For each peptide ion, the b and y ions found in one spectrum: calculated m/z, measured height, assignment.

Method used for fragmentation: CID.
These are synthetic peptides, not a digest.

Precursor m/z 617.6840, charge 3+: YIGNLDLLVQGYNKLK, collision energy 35
-----
* 251.671 -> 1 [y4++];
* 260.197 -> 2 [y2];
* 277.155 -> 100 [b2];
* 333.203 -> 1 [y5++];
* 334.176 -> 7 [b3];
* 361.713 -> 2 [y6++];
* 388.292 -> 1 [y3];
* 425.743 -> 4 [y7++];
* 448.219 -> 6 [b4];
* 475.277 -> 5 [y8++];
* 502.335 -> 4 [y4];
* 531.819 -> 4 [y9++];
* 561.303 -> 9 [b5];
* 588.361 -> 16 [y10++];
* 645.874 -> 30 [y11++];
* 665.398 -> 3 [y5];
* 676.330 -> 2 [b6];
* 702.417 -> 30 [y12++];
* 722.420 -> 10 [y6];
* 759.438 -> 29 [y13++];
* 796.428 -> 4 [b14++];
* 844.491 -> 79 [y15++];
* 850.478 -> 13 [y7];
* 902.498 -> 4 [b8];
* 949.547 -> 5 [y8];
* 1001.567 -> 1 [b9];
* 1062.631 -> 1 [y9];
* 1129.625 -> 1 [b10];
* 1175.715 -> 1 [y10];
* 1186.647 -> 1 [b11];
* 1290.742 -> 1 [y11];
* 1463.753 -> 1 [b13];
* 1574.890 -> 1 [y14]
-----

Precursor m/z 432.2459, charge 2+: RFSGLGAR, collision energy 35
-----
* 175.119 -> 82 [y1];
* 208.634 -> 4 [y4++];
* 224.619 -> 2 [b4++];
* 237.145 -> 1 [y5++];
* 246.156 -> 17 [y2];
* 280.661 -> 3 [y6++];
* 281.161 -> 2 [b5++];
* 303.178 -> 17 [y3];
* 304.177 -> 13 [b2];
* 345.190 -> 13 [b7++];
* 354.195 -> 21 [y7++];
* 391.209 -> 21 [b3];
* 416.262 -> 28 [y4];
* 448.230 -> 14 [b4];
* 473.283 -> 21 [y5];
* 560.315 -> 64 [y6];
* 561.314 -> 61 [b5];
* 618.336 -> 42 [b6];
* 689.373 -> 100 [b7];
* 707.383 -> 90 [y7]
-----

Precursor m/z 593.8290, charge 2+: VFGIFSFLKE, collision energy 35
-----
* 247.144 -> 22 [b2];
* 276.155 -> 14 [y2];
* 304.166 -> 16 [b3];
* 312.174 -> 1 [y5++];
* 385.708 -> 1 [y6++];
* 389.239 -> 42 [y3];
* 417.250 -> 19 [b4];
* 470.761 -> 2 [y8++];
* 520.302 -> 14 [b9++];
* 536.308 -> 20 [y4];
* 544.295 -> 19 [y9++];
* 564.318 -> 16 [b5];
* 623.340 -> 31 [y5];
* 651.350 -> 6 [b6];
* 770.408 -> 70 [y6];
* 798.419 -> 12 [b7];
* 883.492 -> 8 [y7];
* 911.503 -> 49 [b8];
* 940.514 -> 100 [y8];
* 1039.598 -> 34 [b9];
* 1087.582 -> 7 [y9]
-----

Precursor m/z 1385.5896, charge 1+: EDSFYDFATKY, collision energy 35
-----
* 411.224 -> 2 [y3];
* 479.177 -> 3 [b4];
* 482.261 -> 7 [y4];
* 629.329 -> 39 [y5];
* 642.241 -> 9 [b5];
* 744.356 -> 14 [y6];
* 757.268 -> 8 [b6];
* 904.336 -> 15 [b7];
* 907.420 -> 11 [y7];
* 975.373 -> 27 [b8];
* 1054.488 -> 6 [y8];
* 1076.421 -> 31 [b9];
* 1141.520 -> 100 [y9];
* 1204.516 -> 22 [b10];
* 1256.547 -> 10 [y10]
-----

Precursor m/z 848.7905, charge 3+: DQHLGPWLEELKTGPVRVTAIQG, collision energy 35
-----
* 244.093 -> 1 [b2];
* 247.622 -> 1 [b4++];
* 276.132 -> 1 [b5++];
* 317.182 -> 2 [y3];
* 381.152 -> 12 [b3];
* 388.219 -> 1 [y4];
* 417.698 -> 1 [b7++];
* 422.256 -> 1 [y8++];
* 474.240 -> 1 [b8++];
* 489.267 -> 1 [y5];
* 494.236 -> 11 [b4];
* 499.293 -> 1 [y10++];
* 538.762 -> 2 [b9++];
* 549.817 -> 1 [y11++];
* 551.257 -> 4 [b5];
* 588.335 -> 1 [y6];
* 603.283 -> 3 [b10++];
* 648.310 -> 1 [b6];
* 659.825 -> 3 [b11++];
* 670.406 -> 7 [y13++];
* 723.872 -> 2 [b12++];
* 744.436 -> 5 [y7];
* 774.396 -> 18 [b13++];
* 799.449 -> 11 [y15++];
* 802.907 -> 11 [b14++];
* 834.389 -> 4 [b7];
* 851.433 -> 1 [b15++];
* 855.991 -> 1 [y16++];
* 940.557 -> 11 [y9];
* 947.473 -> 3 [b8];
* 979.018 -> 3 [b17++];
* 997.557 -> 35 [y18++];
* 997.579 -> 35 [y10];
* 1026.068 -> 100 [y19++];
* 1028.552 -> 5 [b18++];
* 1076.516 -> 4 [b9];
* 1079.076 -> 3 [b19++];
* 1082.610 -> 43 [y20++];
* 1098.627 -> 17 [y11];
* 1114.595 -> 9 [b20++];
* 1151.139 -> 21 [y21++];
* 1171.137 -> 36 [b21++];
* 1205.559 -> 5 [b10];
* 1226.722 -> 4 [y12];
* 1318.643 -> 7 [b11];
* 1339.806 -> 2 [y13];
* 1446.738 -> 1 [b12];
* 1468.848 -> 1 [y14];
* 1547.785 -> 1 [b13];
* 1597.891 -> 1 [y15];
* 1604.807 -> 1 [b14];
* 1710.975 -> 1 [y16];
* 1800.928 -> 1 [b16]
-----

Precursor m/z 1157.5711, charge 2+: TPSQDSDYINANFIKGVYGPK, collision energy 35
-----
* 414.198 -> 3 [b4];
* 464.250 -> 22 [y4];
* 529.225 -> 11 [b5];
* 563.319 -> 5 [y5];
* 597.338 -> 1 [y11++];
* 616.257 -> 2 [b6];
* 620.340 -> 37 [y6];
* 654.359 -> 2 [y12++];
* 710.901 -> 2 [y13++];
* 731.284 -> 23 [b7];
* 748.435 -> 27 [y7];
* 792.433 -> 10 [y14++];
* 847.905 -> 1 [b15++];
* 849.946 -> 4 [y15++];
* 861.519 -> 18 [y8];
* 876.415 -> 12 [b16++];
* 893.462 -> 32 [y16++];
* 894.348 -> 9 [b8];
* 925.950 -> 1 [b17++];
* 950.976 -> 7 [y17++];
* 1007.432 -> 17 [b9];
* 1007.481 -> 17 [b18++];
* 1008.588 -> 26 [y9];
* 1015.005 -> 26 [y18++];
* 1084.518 -> 7 [b20++];
* 1121.475 -> 9 [b10];
* 1122.631 -> 41 [y10];
* 1192.512 -> 6 [b11];
* 1193.668 -> 32 [y11];
* 1306.555 -> 4 [b12];
* 1307.711 -> 100 [y12];
* 1420.795 -> 38 [y13];
* 1453.623 -> 4 [b13];
* 1566.707 -> 13 [b14];
* 1583.858 -> 51 [y14];
* 1694.802 -> 6 [b15];
* 1698.885 -> 7 [y15];
* 1751.823 -> 3 [b16];
* 1785.917 -> 20 [y16];
* 1850.892 -> 15 [b17];
* 1900.944 -> 7 [y17]
-----

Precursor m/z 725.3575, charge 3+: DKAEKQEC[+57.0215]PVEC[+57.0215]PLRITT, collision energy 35
-----
* 221.113 -> 1 [y2];
* 244.129 -> 4 [b2];
* 302.195 -> 1 [y5++];
* 315.166 -> 3 [b3];
* 334.197 -> 1 [y3];
* 350.685 -> 5 [b6++];
* 350.721 -> 5 [y6++];
* 415.206 -> 2 [b7++];
* 430.737 -> 8 [y7++];
* 444.209 -> 9 [b4];
* 490.298 -> 11 [y4];
* 495.221 -> 14 [b8++];
* 495.258 -> 14 [y8++];
* 543.748 -> 6 [b9++];
* 544.792 -> 2 [y9++];
* 572.304 -> 7 [b5];
* 593.282 -> 48 [b10++];
* 593.318 -> 48 [y10++];
* 603.382 -> 6 [y5];
* 657.803 -> 48 [b11++];
* 673.334 -> 20 [y11++];
* 700.362 -> 92 [b6];
* 700.435 -> 92 [y6];
* 737.819 -> 16 [b12++];
* 737.855 -> 16 [y12++];
* 786.345 -> 3 [b13++];
* 801.884 -> 3 [y13++];
* 829.405 -> 13 [b7];
* 842.887 -> 7 [b14++];
* 860.466 -> 69 [y7];
* 865.932 -> 11 [y14++];
* 920.938 -> 27 [b15++];
* 930.453 -> 21 [y15++];
* 965.972 -> 92 [y16++];
* 977.480 -> 53 [b16++];
* 989.436 -> 100 [b8];
* 989.508 -> 100 [y8];
* 1028.004 -> 37 [b17++];
* 1030.019 -> 1 [y17++];
* 1086.488 -> 1 [b9];
* 1088.577 -> 7 [y9];
* 1185.557 -> 25 [b10];
* 1185.630 -> 25 [y10];
* 1314.599 -> 5 [b11];
* 1345.660 -> 2 [y11];
* 1474.630 -> 2 [b12];
* 1474.703 -> 2 [y12];
* 1602.761 -> 1 [y13];
* 1684.767 -> 1 [b14]
-----

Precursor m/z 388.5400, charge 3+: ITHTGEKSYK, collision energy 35
-----
* 147.113 -> 9 [y1];
* 155.592 -> 1 [y2++];
* 176.603 -> 1 [b3++];
* 199.108 -> 4 [y3++];
* 215.139 -> 11 [b2];
* 227.126 -> 2 [b4++];
* 263.155 -> 2 [y4++];
* 310.176 -> 96 [y2];
* 320.158 -> 6 [b6++];
* 352.198 -> 22 [b3];
* 356.187 -> 14 [y6++];
* 384.206 -> 2 [b7++];
* 397.208 -> 12 [y3];
* 406.711 -> 18 [y7++];
* 427.722 -> 7 [b8++];
* 453.246 -> 15 [b4];
* 475.241 -> 100 [y8++];
* 509.254 -> 18 [b9++];
* 510.267 -> 10 [b5];
* 525.303 -> 65 [y4];
* 525.764 -> 65 [y9++];
* 639.310 -> 2 [b6];
* 711.367 -> 1 [y6];
* 767.405 -> 1 [b7];
* 812.415 -> 3 [y7]
-----

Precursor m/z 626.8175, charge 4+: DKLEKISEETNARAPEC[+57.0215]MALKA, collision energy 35
-----
* 179.110 -> 1 [b3++];
* 205.455 -> 1 [b5+++];
* 218.150 -> 4 [y2];
* 243.150 -> 1 [b6+++];
* 244.129 -> 4 [b2];
* 267.159 -> 1 [y5++];
* 272.160 -> 1 [b7+++];
* 307.679 -> 1 [b5++];
* 315.175 -> 2 [b8+++];
* 331.234 -> 2 [y3];
* 347.175 -> 1 [y6++];
* 357.213 -> 3 [b3];
* 358.189 -> 4 [b9+++];
* 364.221 -> 3 [b6++];
* 402.271 -> 2 [y4];
* 406.542 -> 1 [y11+++];
* 444.557 -> 2 [y12+++];
* 453.565 -> 2 [b12+++];
* 460.222 -> 3 [y8++];
* 472.258 -> 3 [b8++];
* 478.239 -> 3 [y13+++];
* 486.256 -> 6 [b4];
* 495.741 -> 3 [y9++];
* 505.598 -> 4 [b13+++];
* 521.254 -> 3 [y14+++];
* 529.278 -> 5 [b14+++];
* 533.312 -> 7 [y5];
* 536.780 -> 3 [b9++];
* 561.628 -> 8 [b15+++];
* 564.268 -> 5 [y15+++];
* 587.304 -> 8 [b10++];
* 593.278 -> 4 [y16+++];
* 604.643 -> 14 [b16+++];
* 609.310 -> 39 [y11++];
* 644.325 -> 4 [b11++];
* 657.986 -> 22 [b17+++];
* 666.332 -> 15 [y12++];
* 673.671 -> 10 [y18+++];
* 679.844 -> 3 [b12++];
* 693.342 -> 8 [y6];
* 701.666 -> 10 [b18+++];
* 716.686 -> 38 [y19+++];
* 716.855 -> 38 [y13++];
* 725.345 -> 9 [b19+++];
* 727.435 -> 9 [b6];
* 754.380 -> 100 [y20+++];
* 757.894 -> 8 [b13++];
* 763.040 -> 6 [b20+++];
* 781.377 -> 23 [y14++];
* 793.413 -> 5 [b14++];
* 805.738 -> 2 [b21+++];
* 814.467 -> 3 [b7];
* 822.385 -> 4 [y7];
* 845.898 -> 9 [y15++];
* 889.414 -> 27 [y16++];
* 906.460 -> 5 [b16++];
* 919.438 -> 2 [y8];
* 943.509 -> 3 [b8];
* 945.956 -> 12 [y17++];
* 986.476 -> 14 [b17++];
* 990.475 -> 1 [y9];
* 1010.004 -> 3 [y18++];
* 1051.996 -> 8 [b18++];
* 1072.552 -> 2 [b9];
* 1074.525 -> 1 [y19++];
* 1087.514 -> 26 [b19++];
* 1144.057 -> 1 [b20++];
* 1146.576 -> 1 [y10];
* 1173.600 -> 1 [b10];
* 1217.613 -> 1 [y11];
* 1287.643 -> 1 [b11];
* 1331.656 -> 1 [y12];
* 1358.680 -> 1 [b12];
* 1514.781 -> 1 [b13];
* 1561.746 -> 1 [y14]
-----

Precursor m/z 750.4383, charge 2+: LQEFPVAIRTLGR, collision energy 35
-----
* 232.140 -> 1 [y2];
* 242.150 -> 8 [b2];
* 345.224 -> 3 [y3];
* 358.232 -> 5 [y6++];
* 371.193 -> 10 [b3];
* 443.285 -> 1 [y8++];
* 446.272 -> 10 [y4];
* 491.811 -> 14 [y9++];
* 518.261 -> 3 [b4];
* 527.806 -> 1 [b9++];
* 565.346 -> 100 [y10++];
* 578.330 -> 2 [b10++];
* 602.373 -> 3 [y5];
* 615.314 -> 3 [b5];
* 629.867 -> 16 [y11++];
* 663.382 -> 3 [b12++];
* 693.896 -> 6 [y12++];
* 714.382 -> 7 [b6];
* 715.457 -> 6 [y6];
* 785.419 -> 1 [b7];
* 786.494 -> 4 [y7];
* 885.563 -> 2 [y8];
* 898.503 -> 2 [b8];
* 982.616 -> 15 [y9];
* 1054.604 -> 6 [b9];
* 1129.684 -> 2 [y10];
* 1155.652 -> 1 [b10];
* 1258.727 -> 3 [y11];
* 1268.736 -> 2 [b11];
* 1325.758 -> 8 [b12];
* 1386.785 -> 1 [y12]
-----

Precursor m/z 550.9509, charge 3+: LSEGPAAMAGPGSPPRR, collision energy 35
-----
* 166.114 -> 1 [y2++];
* 175.119 -> 1 [y1];
* 201.123 -> 7 [b2];
* 263.166 -> 1 [y4++];
* 306.682 -> 1 [y5++];
* 330.166 -> 1 [b3];
* 331.220 -> 1 [y2];
* 335.193 -> 1 [y6++];
* 383.720 -> 1 [y7++];
* 387.187 -> 4 [b4];
* 412.230 -> 5 [y8++];
* 428.273 -> 1 [y3];
* 447.749 -> 7 [y9++];
* 484.240 -> 3 [b5];
* 513.269 -> 18 [y10++];
* 525.326 -> 4 [y4];
* 548.788 -> 1 [y11++];
* 555.277 -> 1 [b6];
* 584.306 -> 2 [y12++];
* 612.358 -> 1 [y5];
* 626.314 -> 1 [b7];
* 632.833 -> 44 [y13++];
* 661.343 -> 34 [y14++];
* 725.865 -> 100 [y15++];
* 738.867 -> 1 [b16++];
* 757.355 -> 1 [b8];
* 766.432 -> 1 [y7];
* 769.381 -> 42 [y16++];
* 823.453 -> 1 [y8];
* 828.392 -> 1 [b9];
* 894.490 -> 1 [y9];
* 1039.488 -> 1 [b12];
* 1126.520 -> 1 [b13]
-----

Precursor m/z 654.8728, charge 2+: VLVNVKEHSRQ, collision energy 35
-----
* 213.160 -> 11 [b2];
* 303.178 -> 5 [y2];
* 312.228 -> 5 [b3];
* 327.221 -> 6 [b6++];
* 328.659 -> 1 [y5++];
* 390.210 -> 19 [y3];
* 391.742 -> 3 [b7++];
* 392.707 -> 6 [y6++];
* 426.271 -> 26 [b4];
* 442.241 -> 7 [y7++];
* 460.272 -> 1 [b8++];
* 499.262 -> 37 [y8++];
* 503.788 -> 1 [b9++];
* 525.340 -> 17 [b5];
* 527.268 -> 64 [y4];
* 548.797 -> 88 [y9++];
* 581.838 -> 42 [b10++];
* 605.339 -> 26 [y10++];
* 653.434 -> 1 [b6];
* 656.311 -> 13 [y5];
* 782.477 -> 18 [b7];
* 784.406 -> 100 [y6];
* 883.474 -> 28 [y7];
* 919.536 -> 14 [b8];
* 997.517 -> 37 [y8];
* 1006.568 -> 5 [b9];
* 1096.586 -> 16 [y9];
* 1162.669 -> 2 [b10];
* 1209.670 -> 1 [y10]
-----

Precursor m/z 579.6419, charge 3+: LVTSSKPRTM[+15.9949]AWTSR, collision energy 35
-----
* 175.119 -> 1 [y1];
* 182.103 -> 1 [y3++];
* 213.160 -> 5 [b2];
* 262.151 -> 1 [y2];
* 275.143 -> 1 [y4++];
* 314.207 -> 2 [b3];
* 357.213 -> 1 [b7++];
* 363.199 -> 1 [y3];
* 384.179 -> 1 [y6++];
* 401.239 -> 1 [b4];
* 434.703 -> 1 [y7++];
* 435.264 -> 1 [b8++];
* 485.788 -> 1 [b9++];
* 488.271 -> 4 [b5];
* 512.753 -> 1 [y8++];
* 549.278 -> 3 [y4];
* 559.305 -> 5 [b10++];
* 561.280 -> 14 [y9++];
* 616.366 -> 1 [b6];
* 620.315 -> 1 [y5];
* 625.327 -> 8 [y10++];
* 668.843 -> 12 [y11++];
* 687.864 -> 1 [b12++];
* 712.359 -> 18 [y12++];
* 713.419 -> 3 [b7];
* 738.387 -> 1 [b13++];
* 762.883 -> 100 [y13++];
* 767.350 -> 2 [y6];
* 781.903 -> 1 [b14++];
* 812.417 -> 4 [y14++];
* 868.398 -> 1 [y7];
* 869.520 -> 1 [b8];
* 970.568 -> 1 [b9];
* 1024.499 -> 1 [y8];
* 1249.647 -> 1 [y10]
-----